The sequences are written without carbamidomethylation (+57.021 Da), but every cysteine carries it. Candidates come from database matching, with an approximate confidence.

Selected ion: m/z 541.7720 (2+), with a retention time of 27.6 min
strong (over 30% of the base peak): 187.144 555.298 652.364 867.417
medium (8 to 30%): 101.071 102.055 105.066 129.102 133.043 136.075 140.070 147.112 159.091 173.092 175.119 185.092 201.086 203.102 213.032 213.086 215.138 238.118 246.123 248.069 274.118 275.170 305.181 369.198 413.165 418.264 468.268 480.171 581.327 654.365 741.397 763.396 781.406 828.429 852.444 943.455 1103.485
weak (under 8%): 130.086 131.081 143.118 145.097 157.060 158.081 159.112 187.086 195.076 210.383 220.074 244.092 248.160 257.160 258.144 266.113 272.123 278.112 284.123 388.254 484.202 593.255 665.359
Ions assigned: 147.112: y1 +K, 248.160: y2 +T, 305.181: y3 +G, 418.264: y4 +L, 581.327: y5 +Y, 652.364: y6 +A, 781.406: y7 +E, 852.444: y8 +A, 129.102: y1-18, 130.086: y1-17, 763.396: y7-18, 213.086: b2-18, 284.123: b3-18, 413.165: b4-18, 484.202: b5-18, 102.055: a1, 203.102: a2, 272.123: internal AEA, 136.075: imm(Y)
Rank 1: ETAEAYLGTK
Match probability: 99%
Mods: none
Monoisotopic mass: 1081.5292 Da
Mass error: +0.3 ppm
Intensity explained: 30%
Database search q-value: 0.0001
Neutral mass: 1081.529 Da

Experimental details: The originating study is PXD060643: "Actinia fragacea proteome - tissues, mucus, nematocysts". The sample is from Actinia fragacea. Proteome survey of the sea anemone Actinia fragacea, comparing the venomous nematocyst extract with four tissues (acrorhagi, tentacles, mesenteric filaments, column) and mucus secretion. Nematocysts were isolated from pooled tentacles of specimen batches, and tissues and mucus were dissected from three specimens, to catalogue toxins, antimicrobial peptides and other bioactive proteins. Sample details: material: nematocysts; extract: SDT buffer protein extract, trypsin digest. For digestion, trypsin was used. The measurements were made on Q Exactive HF.